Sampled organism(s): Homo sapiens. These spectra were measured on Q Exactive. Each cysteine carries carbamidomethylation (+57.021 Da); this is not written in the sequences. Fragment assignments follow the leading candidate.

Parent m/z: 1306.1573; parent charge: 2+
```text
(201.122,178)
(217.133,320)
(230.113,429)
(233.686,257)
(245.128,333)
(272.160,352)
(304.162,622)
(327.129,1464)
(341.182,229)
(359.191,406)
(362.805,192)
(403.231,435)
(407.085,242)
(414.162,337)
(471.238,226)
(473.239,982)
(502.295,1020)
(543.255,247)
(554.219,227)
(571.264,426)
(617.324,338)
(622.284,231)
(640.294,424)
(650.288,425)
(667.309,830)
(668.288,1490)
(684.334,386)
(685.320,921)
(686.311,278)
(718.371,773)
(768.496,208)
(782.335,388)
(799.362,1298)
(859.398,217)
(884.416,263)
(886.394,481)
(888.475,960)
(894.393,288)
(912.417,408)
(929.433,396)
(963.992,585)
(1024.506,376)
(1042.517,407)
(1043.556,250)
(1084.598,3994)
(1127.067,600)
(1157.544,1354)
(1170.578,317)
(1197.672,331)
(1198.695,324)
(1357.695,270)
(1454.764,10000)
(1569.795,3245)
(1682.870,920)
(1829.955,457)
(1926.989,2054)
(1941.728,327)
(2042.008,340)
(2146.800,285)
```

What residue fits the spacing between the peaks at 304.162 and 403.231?
Here the gap is 99.069, a match for valine (V) with its residue mass of 99.068.

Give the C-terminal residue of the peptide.
Arginine, R.

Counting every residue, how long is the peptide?
The peptide is 24 residues long.

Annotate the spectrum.
y2 +ER 304.162, y3 +V 403.231, y4 +V 502.295, y5 +D 617.324, y6 +T 718.371, y8 +GL 888.475, y10 +PV 1084.598, y11 +L 1197.672, y12 +C 1357.695, y13 +P 1454.764, y14 +D 1569.795, y15 +L 1682.870, y16 +F 1829.955, y17 +P 1926.989, y17(2+) 963.992, y20(2+) +PDN 1127.067, y21(2+) +S 1170.578, b3 +TGL 272.160, b4 +S 359.191, b6 +PD 571.264, b7 +N 685.320, b9 +PF 929.433, b10 +L 1042.517, b11 +D 1157.544, b4-H2O 341.182, b7-H2O 667.309, b7-NH3 668.288, b9-NH3 912.417, b10-H2O 1024.506, internal-LS 201.122, internal-PF-CO 217.133, internal-PF 245.128, internal-PDN 327.129, internal-SPDN 414.162, internal-PFLD 473.239, internal-PDNPFL 684.334, y11+i 1198.695

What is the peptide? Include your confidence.
TGLSPDNPFLDPCLPVGLTDVVER
How sure: high
Next best: n/a

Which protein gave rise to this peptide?
Ectonucleoside triphosphate diphosphohydrolase 7 (ENTPD7, Q9NQZ7), residues 343 to 366.

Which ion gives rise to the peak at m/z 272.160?
m/z 272.160 = b3; the first 3 residues (TGL), charge 1+.